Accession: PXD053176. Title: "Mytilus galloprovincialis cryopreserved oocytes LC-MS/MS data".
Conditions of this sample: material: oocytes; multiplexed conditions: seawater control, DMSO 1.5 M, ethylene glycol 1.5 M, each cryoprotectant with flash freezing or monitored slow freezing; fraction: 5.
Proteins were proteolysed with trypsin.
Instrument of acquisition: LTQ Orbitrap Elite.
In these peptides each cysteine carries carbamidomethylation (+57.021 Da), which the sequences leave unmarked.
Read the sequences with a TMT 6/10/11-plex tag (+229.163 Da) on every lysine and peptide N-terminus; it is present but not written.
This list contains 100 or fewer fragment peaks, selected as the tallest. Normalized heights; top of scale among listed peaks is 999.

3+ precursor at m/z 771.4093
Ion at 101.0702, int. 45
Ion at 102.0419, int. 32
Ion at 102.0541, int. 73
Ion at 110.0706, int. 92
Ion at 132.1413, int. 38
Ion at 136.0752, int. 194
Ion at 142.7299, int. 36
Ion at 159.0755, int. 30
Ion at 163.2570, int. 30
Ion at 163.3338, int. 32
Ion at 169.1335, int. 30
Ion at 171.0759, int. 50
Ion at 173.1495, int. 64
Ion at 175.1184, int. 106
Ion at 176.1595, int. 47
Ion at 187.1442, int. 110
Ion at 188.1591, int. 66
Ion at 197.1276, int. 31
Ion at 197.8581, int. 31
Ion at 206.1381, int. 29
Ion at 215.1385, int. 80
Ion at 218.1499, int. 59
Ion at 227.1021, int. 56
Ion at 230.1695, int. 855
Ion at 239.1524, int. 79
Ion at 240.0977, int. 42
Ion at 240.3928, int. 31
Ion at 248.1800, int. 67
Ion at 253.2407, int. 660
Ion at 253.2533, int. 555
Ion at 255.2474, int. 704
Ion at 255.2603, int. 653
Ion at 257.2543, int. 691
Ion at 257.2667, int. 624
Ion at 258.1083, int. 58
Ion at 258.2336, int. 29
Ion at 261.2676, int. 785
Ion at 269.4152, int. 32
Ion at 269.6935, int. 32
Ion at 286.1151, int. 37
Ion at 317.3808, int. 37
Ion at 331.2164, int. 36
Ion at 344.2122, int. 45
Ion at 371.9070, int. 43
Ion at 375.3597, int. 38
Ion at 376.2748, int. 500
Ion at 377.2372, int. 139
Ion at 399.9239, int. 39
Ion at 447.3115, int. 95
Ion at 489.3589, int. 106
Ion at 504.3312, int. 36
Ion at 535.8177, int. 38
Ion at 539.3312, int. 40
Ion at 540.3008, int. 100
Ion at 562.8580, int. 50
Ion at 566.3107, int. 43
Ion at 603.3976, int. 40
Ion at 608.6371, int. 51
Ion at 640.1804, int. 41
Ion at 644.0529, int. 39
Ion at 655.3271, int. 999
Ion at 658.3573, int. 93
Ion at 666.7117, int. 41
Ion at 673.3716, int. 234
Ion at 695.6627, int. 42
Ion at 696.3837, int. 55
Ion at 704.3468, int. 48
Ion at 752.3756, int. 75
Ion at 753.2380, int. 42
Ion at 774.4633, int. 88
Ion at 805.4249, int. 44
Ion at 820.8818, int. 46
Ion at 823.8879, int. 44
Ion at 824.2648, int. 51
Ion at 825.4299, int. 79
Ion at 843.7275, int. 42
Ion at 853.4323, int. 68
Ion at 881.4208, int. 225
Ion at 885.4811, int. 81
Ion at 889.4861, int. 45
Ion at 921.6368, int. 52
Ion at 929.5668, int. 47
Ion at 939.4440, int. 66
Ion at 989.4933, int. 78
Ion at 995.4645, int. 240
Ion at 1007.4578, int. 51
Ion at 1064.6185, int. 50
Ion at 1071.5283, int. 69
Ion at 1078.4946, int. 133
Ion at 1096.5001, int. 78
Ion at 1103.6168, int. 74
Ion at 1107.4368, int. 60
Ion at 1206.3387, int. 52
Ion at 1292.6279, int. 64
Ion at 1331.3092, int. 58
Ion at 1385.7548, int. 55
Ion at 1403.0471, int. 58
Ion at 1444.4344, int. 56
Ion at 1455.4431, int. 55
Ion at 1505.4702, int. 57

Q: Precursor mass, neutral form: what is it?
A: It is 2311.206 Da, since (m/z − 1.00728) × 3 gives that value.

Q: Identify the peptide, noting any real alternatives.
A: FYDPEGGTITLDGNNLK, 99%

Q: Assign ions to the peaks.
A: Imm-E 102.0541; Imm-Y 136.0752; intact tag 230.1695; GNN internal 286.1151; y1 376.2748; b1 377.2372; y2 489.3589; b2 540.3008; y3 603.3976; b3 655.3271; b4 752.3756; y5 774.4633; b5 881.4208; y6 889.4861; b7 995.4645; b8-H2O 1078.4946; b8 1096.5001; y8 1103.6168; b10-H2O 1292.6279

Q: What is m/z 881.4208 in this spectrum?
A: What appears at m/z 881.4208 is b5, namely the first 5 residues (FYDPE), charge 1+.

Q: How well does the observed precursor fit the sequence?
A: The computed m/z is 771.4107; the error is therefore -1.8 ppm.

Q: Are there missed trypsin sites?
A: No.